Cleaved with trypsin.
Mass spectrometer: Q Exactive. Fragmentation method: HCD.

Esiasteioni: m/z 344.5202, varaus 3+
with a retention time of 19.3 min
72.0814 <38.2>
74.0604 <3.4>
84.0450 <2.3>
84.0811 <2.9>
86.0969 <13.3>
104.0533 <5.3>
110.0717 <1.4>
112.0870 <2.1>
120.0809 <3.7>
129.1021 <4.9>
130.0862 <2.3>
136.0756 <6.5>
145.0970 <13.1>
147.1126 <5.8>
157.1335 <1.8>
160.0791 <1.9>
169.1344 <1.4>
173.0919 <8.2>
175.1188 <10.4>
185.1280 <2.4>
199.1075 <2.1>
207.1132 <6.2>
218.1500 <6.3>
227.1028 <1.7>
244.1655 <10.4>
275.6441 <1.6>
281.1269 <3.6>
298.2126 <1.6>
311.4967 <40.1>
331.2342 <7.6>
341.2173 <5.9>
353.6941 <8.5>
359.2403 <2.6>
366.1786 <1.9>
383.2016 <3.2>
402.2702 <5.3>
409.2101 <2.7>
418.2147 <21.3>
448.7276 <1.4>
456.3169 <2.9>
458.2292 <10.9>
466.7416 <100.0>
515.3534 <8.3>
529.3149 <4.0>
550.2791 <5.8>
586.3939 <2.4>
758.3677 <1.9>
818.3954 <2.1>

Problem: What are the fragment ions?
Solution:
| m/z | ion |
|---|---|
| 72.0814 | V immonium |
| 84.0450 | E-H2O immonium |
| 104.0533 | M immonium |
| 112.0870 | R-NH3 immonium |
| 120.0809 | F immonium |
| 169.1344 | a2 |
| 175.1188 | y1 |
| 199.1075 | int PE-CO |
| 227.1028 | int PE |
| 275.6441 | y4^2 |
| 311.4967 | y7^3 |
| 353.6941 | y5^2 |
| 383.2016 | int PER |
| 409.2101 | y6-H2O^2 |
| 418.2147 | y6^2 |
| 458.2292 | y7-NH3^2 |
| 466.7416 | y7^2 |
| 550.2791 | y4 |
| 758.3677 | int PERPFM |
| 818.3954 | y6-NH3 |

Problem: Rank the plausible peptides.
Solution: VPERPFMR
Match probability: 99%
Probably mixed in: TAIALAK [z=2] - y1 147.1126, b2 173.0919, y2 218.1500, y3 331.2342, y4 402.2702, y5 515.3534, y6 586.3939